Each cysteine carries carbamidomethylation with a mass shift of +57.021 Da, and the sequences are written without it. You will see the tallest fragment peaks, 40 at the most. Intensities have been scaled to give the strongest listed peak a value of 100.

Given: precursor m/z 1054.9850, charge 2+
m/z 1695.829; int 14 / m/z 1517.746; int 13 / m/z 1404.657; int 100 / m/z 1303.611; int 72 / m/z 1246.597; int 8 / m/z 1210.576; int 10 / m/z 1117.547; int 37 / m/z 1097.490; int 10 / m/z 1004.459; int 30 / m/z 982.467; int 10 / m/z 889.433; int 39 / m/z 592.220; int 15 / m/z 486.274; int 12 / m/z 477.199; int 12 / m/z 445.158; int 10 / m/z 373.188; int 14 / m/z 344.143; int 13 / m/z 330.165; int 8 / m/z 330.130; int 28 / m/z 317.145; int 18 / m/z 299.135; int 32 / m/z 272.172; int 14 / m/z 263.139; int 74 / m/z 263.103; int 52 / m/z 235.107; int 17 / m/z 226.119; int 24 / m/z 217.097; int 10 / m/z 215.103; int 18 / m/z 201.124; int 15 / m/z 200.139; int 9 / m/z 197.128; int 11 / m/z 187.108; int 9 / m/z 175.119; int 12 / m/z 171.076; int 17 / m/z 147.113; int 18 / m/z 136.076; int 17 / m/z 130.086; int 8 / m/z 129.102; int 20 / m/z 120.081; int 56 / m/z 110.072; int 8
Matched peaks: 120.081 imm(F) | 187.108 internal DV-28 | 197.128 internal PV | 215.103 internal DV | 235.107 a2 | 263.103 b2 | 263.139 y2 | 330.130 internal DVD | 330.165 internal DIT | 344.143 internal DDI | 445.158 internal DVDD | 477.199 b4 | 592.220 b5 | 889.433 y7 | 1004.459 y8 | 1117.547 y9 | 1246.597 y10 | 1303.611 y11 | 1404.657 y12 | 1517.746 y13
Peptide: FDVDDITGELDCNRPVPF
How sure: almost certain, 99%
Calculated mass: 2107.9521 Da
Intensity explained: 68%
Bonds covered: 10 of 17
Observed mass: 2107.955 Da

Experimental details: The study covers Spodoptera frugiperda and Trichoplusia ni. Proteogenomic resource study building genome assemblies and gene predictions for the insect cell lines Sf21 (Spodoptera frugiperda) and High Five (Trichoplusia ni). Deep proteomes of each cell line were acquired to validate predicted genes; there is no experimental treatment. Experimental condition: strain: Sf21; material: cells; extract: tryptic peptides, high pH reversed-phase prefractionated; method: MaxQuant Andromeda peak list, HCD FTMS. The digestion used trypsin. Where isotope peaks gave a fragment's charge, it was converted to its singly charged m/z.